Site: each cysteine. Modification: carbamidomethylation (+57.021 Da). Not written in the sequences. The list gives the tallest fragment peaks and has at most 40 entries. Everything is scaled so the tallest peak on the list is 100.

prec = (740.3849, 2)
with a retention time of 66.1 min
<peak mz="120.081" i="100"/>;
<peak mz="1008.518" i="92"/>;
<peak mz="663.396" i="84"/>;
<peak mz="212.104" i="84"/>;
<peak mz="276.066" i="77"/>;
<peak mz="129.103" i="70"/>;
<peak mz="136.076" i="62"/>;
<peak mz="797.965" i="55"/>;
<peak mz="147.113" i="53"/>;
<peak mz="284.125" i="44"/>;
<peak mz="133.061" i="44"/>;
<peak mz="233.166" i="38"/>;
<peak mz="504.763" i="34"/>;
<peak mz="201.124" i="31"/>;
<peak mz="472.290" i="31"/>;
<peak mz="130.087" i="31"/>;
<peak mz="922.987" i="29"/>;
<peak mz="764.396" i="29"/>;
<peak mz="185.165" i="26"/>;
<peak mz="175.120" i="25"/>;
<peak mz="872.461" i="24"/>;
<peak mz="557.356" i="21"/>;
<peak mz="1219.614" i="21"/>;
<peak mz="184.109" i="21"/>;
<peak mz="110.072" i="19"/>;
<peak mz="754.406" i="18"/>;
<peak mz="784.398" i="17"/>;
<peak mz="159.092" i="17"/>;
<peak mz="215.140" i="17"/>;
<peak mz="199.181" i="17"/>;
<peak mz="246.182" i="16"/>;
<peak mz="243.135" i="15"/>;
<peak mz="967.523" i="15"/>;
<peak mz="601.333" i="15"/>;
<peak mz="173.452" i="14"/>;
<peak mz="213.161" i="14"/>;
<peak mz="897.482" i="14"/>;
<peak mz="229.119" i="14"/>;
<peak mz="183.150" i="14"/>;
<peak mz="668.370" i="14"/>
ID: FLPNPFYEPSLR
Probability correct: 99%
Modified residues: none; Calculated monoisotopic mass: 1478.7558 Da; Explained intensity: 32%; Order taken from the database: F1-L2, P3-N4, P5-F6, P9-L11
Fragment annotation:
120.081  immonium F
1008.518  y8
136.076  immonium Y
233.166  a2
504.763  y8^2
472.290  y4
764.396  y6
175.120  y1
1219.614  y10
601.333  y5

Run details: Sample conditions: organism: mouse cecal microbiota; treatment: 100% U-13C glucose labelling; medium: deoxygenated M9 medium with 0.3 g/L sodium thioglycolate; setting: anaerobic incubation. The digest was prepared with trypsin. Note that the data were acquired on Orbitrap Fusion Lumos with HCD fragmentation.